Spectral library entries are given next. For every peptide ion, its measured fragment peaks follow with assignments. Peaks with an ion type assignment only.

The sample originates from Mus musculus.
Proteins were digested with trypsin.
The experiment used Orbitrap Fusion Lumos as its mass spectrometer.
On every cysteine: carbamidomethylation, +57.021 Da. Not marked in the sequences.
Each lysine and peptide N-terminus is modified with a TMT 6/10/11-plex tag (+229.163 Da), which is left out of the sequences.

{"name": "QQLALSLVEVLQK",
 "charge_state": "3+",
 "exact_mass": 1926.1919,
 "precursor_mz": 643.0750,
 "masses": [230.170,376.276,486.287,487.309,504.334,599.370,617.417,670.408,716.486,783.492,852.512,870.521,965.598],
 "heights": [999,636,138,103,238,183,151,203,72,96,228,185,69],
 "label": ["cleaved tag","y1","b2","y2-NH3","y2","b3","y3","b4","y4","b5","b6-H2O","b6","b7-H2O"]}
Certainty: confident

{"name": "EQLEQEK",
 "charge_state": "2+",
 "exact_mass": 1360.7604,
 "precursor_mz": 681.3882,
 "masses": [230.170,331.219,359.214,376.276,459.278,487.273,505.320,572.363,600.357,616.351,633.378,672.877,701.407,729.401,744.411,762.421,829.462,857.459,875.507,986.501,1003.563],
 "heights": [999,183,334,336,90,468,162,97,200,56,187,50,74,294,69,170,67,176,121,75,83],
 "label": ["cleaved tag","a1","b1","y1","a2","b2","y2","a3","b3","y3-NH3","y3","prec-NH3++","a4","b4","y4-H2O","y4","a5","b5","y5","b6","y6"]}
Certainty: confident

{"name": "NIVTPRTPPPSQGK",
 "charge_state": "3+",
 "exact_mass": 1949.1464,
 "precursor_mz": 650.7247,
 "masses": [230.171,316.219,344.214,373.225,376.277,421.751,429.303,433.298,455.788,457.298,470.277,556.366,561.357,644.720,645.053,647.379,648.389,657.414,697.903,745.442,747.435,803.978,842.495,893.541,939.547,994.589,1040.595],
 "heights": [999,137,491,109,153,397,228,225,315,452,260,481,131,84,121,107,163,639,91,683,176,107,618,140,462,155,71],
 "label": ["cleaved tag","a1","b1","y5++","y1","y6++","a2","y2","b6++","b2","y7++","b3","y3","prec-H2O+++","prec-NH3+++","y10++","y4","b4","y11++","y5","y12++","y13++","y6","b6-NH3","y7","b7-NH3","y8"]}
Certainty: confident

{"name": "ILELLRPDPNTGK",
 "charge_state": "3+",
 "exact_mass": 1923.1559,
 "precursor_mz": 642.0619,
 "masses": [213.087,230.171,243.134,315.260,343.255,356.219,376.277,433.298,456.339,484.330,534.346,585.382,590.370,631.363,648.389,670.400,698.467,728.417,734.921,745.443,791.463,811.550,950.624,957.522,1179.732],
 "heights": [53,615,48,168,194,36,167,151,90,114,127,312,999,39,86,51,256,38,32,906,64,83,106,104,59],
 "label": ["int PD","cleaved tag","int LE","a1","b1","int LEL","y1","y2","b2","b6++","y3","b3","b8++","y4-NH3","y4","y10++","b4","y5-NH3","y11++","y5","y12++","b5","b6-NH3","y7","b8"]}
Certainty: confident

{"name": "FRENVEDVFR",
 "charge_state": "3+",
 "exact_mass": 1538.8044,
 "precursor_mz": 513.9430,
 "masses": [120.081,158.093,175.119,230.171,267.174,305.162,322.188,377.240,421.257,502.773,516.314,536.284,560.287,645.357,647.317,665.327,759.401,1119.564],
 "heights": [658,179,530,653,66,148,71,108,399,139,163,198,999,159,62,191,162,94],
 "label": ["imm(F)","y1-NH3","y1","cleaved tag","b2++","y2-NH3","y2","b1","y3","b6++","b2-NH3","y4","b7++","b3-NH3","y5-H2O","y5","b4-NH3","b7"]}
Certainty: confident

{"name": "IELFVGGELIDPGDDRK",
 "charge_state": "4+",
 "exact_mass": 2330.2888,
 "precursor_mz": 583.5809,
 "masses": [120.081,187.071,230.171,324.206,343.255,376.276,450.242,458.757,472.297,557.387,585.382,732.450,750.896,916.500],
 "heights": [435,83,474,274,120,313,92,999,225,70,418,387,99,73],
 "label": ["imm(F)","int GE","cleaved tag","y3++","b1","y1","y6-NH3++","y6++","b2","a3","b3","b4","y12++","y6"]}
Certainty: confident